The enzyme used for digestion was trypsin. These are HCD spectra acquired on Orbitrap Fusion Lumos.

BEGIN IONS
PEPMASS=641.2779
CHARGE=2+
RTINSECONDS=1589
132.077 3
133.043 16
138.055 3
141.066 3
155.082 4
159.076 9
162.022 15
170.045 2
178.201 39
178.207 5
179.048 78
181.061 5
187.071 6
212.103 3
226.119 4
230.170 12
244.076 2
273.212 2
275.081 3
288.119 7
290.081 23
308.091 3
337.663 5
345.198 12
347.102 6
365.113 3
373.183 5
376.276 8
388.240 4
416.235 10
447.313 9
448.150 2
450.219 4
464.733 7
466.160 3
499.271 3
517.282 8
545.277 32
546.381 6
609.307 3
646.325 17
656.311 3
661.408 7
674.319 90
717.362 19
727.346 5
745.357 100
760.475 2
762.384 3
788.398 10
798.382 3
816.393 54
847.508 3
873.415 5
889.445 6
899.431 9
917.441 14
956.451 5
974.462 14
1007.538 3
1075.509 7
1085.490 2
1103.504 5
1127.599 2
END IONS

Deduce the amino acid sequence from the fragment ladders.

Precursor record: m/z 641.2779 | charge 2+ | neutral mass 1280.541 Da.

From the C-terminus, the y series, with water plus one proton (19.018) as its origin:
y1 179.048: +160.030 = C(+57.02)
y2 308.091: +129.043 = E
y3 365.113: +57.022 = G
y4 466.160: +101.047 = T
MH+ minus the last y ion: 815.39 = unidentified residues

We read the b series from the N-terminus, starting from a proton (1.007):
b1 345.198: +344.191 = D with the terminal +229.16
b2 416.235: +71.037 = A
b3 545.277: +129.042 = E
b4 674.319: +129.042 = E
b5 745.357: +71.038 = A
b6 816.393: +71.036 = A
b7 917.441: +101.048 = T
b8 974.462: +57.021 = G
b9 1103.504: +129.042 = E
Spacing between the final b ion and MH+ minus water: 160.03 = C(+57.02)

Matched to (tmt)-DAEEAATGEC(cam), 1280.539 Da calc.

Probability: 99%
Peak assignments:
133.04: imm(C(cam))
141.07: TG-H2O internal
159.08: TG internal
179.05: y1+
187.07: GE internal
230.17: cleaved tag
288.12: TGE internal
290.08: y2-H2O+
308.09: y2+
345.20: b1+
347.10: y3-H2O+
365.11: y3+
388.24: a2+
416.24: b2+
448.15: y4-H2O+
466.16: y4+
517.28: a3+
545.28: b3+
646.33: a4+
656.31: b4-H2O+
674.32: b4+
717.36: a5+
727.35: b5-H2O+
745.36: b5+
788.40: a6+
798.38: b6-H2O+
816.39: b6+
889.45: a7+
899.43: b7-H2O+
917.44: b7+
956.45: b8-H2O+
974.46: b8+
1075.51: a9+
1085.49: b9-H2O+
1103.50: b9+